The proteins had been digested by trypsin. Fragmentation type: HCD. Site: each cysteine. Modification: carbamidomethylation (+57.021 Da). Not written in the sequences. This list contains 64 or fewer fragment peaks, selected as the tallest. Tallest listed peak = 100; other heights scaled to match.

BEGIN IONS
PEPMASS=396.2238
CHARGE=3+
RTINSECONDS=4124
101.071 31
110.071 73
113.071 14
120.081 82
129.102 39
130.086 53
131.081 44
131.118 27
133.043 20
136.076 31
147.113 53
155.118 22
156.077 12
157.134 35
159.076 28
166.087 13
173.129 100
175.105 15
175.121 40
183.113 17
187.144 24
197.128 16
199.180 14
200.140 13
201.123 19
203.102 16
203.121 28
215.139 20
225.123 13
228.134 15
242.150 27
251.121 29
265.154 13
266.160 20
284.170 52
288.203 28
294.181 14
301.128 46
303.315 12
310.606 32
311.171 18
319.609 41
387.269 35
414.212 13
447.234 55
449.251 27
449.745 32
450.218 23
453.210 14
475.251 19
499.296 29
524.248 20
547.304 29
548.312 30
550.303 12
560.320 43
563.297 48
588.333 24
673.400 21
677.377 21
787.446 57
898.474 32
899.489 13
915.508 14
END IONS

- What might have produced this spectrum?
  ASLQNLLYHK [almost certain]

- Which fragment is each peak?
  147.11 y1; 284.17 y2; 447.23 y3; 560.32 y4; 673.40 y5; 787.45 y6; 915.51 y7; 159.08 b2; 129.10 y1-H2O; 130.09 y1-NH3; 266.16 y2-H2O; 898.47 y7-NH3; 449.75 y7-NH3++; 131.08 a2; 414.21 int LYH; 101.07 immonium Q; 110.07 immonium H; 136.08 immonium Y